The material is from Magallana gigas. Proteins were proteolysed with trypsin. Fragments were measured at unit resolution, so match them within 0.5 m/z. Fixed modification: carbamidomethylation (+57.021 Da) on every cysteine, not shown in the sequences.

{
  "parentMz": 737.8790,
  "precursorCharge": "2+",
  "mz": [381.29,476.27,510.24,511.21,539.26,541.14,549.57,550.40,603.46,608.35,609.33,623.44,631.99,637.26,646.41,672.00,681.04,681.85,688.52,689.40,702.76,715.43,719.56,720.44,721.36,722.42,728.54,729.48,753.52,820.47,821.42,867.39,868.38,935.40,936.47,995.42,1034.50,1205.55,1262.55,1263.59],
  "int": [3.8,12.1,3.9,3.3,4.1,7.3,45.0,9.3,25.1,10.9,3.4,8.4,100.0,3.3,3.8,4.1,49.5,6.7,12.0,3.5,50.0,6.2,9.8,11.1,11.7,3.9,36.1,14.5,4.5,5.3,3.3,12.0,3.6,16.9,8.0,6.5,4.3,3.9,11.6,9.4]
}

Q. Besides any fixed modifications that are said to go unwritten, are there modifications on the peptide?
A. Negative.

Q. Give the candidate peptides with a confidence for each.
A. VIGPLQNNEEFSK
Estimated probability: 99%

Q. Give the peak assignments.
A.
381.29  y3
510.24  y4
603.46  y10^2
608.35  b6
609.33  b6 isotope
631.99  y11^2
688.52  y12^2
728.54  precursor-H2O^2
753.52  y6
867.39  y7
868.38  y7 isotope
995.42  y8
1205.55  y10
1262.55  y11
1263.59  y11 isotope

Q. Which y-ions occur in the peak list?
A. y3, y4, y6, y7, y8, y10, y11 and y12.